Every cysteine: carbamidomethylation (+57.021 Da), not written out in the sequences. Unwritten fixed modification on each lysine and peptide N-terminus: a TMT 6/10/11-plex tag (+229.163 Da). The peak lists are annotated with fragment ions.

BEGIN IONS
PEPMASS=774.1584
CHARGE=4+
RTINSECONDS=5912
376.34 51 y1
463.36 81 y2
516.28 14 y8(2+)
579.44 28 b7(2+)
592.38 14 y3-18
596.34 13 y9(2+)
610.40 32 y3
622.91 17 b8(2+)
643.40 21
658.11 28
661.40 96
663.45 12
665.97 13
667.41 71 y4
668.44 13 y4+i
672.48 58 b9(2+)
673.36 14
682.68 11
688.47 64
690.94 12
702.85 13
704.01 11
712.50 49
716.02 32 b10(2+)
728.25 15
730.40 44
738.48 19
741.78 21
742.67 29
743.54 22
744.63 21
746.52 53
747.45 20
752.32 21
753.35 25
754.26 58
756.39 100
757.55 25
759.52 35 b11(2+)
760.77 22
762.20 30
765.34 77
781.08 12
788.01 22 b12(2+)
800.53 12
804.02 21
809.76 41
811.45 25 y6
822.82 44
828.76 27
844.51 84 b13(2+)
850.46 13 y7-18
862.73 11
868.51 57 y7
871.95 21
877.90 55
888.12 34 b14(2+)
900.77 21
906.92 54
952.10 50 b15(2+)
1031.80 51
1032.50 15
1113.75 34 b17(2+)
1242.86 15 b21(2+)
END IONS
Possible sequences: {"KPESSGISVSSGLSQCYGGSGFSK": "firm"}
Modifications: only the fixed ones
Calculated monoisotopic mass: 3092.6057 Da
Mass error: -0.4 ppm
Share of listed intensity explained: 37%
Bond coverage: 16 of 23
Protein's organism: Homo sapiens
Observed mass: 3092.604 Da
Residues the ladder does not order: K1-I7, G19-S20

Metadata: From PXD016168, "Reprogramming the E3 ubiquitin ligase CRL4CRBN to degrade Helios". Species: Homo sapiens. Sample conditions: run type: fraction series; strain: Jurkat; material: cells; health: T-cell acute lymphoblastic leukemia cell line; time: 4 hours; tmt channels: vehicle (DMSO) x3, ALV1 1 µM, ALV2 1 µM; fraction: 8. Proteins were digested with trypsin. Acquisition details: instrument Orbitrap Fusion Lumos, fragmentation CID. MS2 resolution: low (0.5 m/z tolerance).